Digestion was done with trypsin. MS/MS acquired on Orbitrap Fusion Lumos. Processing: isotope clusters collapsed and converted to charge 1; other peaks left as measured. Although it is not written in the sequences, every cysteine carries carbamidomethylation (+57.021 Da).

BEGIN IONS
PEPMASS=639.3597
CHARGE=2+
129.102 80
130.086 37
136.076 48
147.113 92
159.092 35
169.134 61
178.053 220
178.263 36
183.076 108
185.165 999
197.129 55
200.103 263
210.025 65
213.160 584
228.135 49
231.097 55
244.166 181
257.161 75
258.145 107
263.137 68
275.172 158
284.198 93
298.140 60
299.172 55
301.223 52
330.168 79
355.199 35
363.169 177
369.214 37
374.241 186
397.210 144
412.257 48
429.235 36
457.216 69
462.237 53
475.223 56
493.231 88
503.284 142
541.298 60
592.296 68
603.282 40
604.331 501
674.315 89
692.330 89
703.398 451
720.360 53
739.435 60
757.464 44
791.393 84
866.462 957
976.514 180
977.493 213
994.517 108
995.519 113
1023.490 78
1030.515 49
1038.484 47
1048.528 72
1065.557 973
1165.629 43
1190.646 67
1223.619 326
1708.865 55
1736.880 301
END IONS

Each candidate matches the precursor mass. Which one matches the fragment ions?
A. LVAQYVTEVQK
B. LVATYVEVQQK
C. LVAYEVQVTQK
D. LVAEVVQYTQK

Chosen: A (LVAQYVTEVQK).

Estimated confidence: 99%
Fragment annotation:
- 129.102: y1-H2O
- 130.086: y1-NH3
- 136.076: imm Y
- 147.113: y1
- 185.165: a2
- 200.103: AQ internal
- 213.160: b2
- 228.135: VQ internal
- 231.097: TE internal
- 257.161: y2-H2O
- 258.145: y2-NH3
- 263.137: YV internal
- 275.172: y2
- 284.198: b3
- 299.172: VAQ internal
- 330.168: VTE internal
- 363.169: AQY internal
- 374.241: y3
- 412.257: b4
- 429.235: VTEV internal
- 462.237: VAQY internal
- 493.231: YVTE internal
- 503.284: y4
- 604.331: y5
- 703.398: y6
- 866.462: y7
- 976.514: y8-H2O
- 977.493: y8-NH3
- 994.517: y8
- 995.519: y8 13C
- 1048.528: y9-NH3
- 1065.557: y9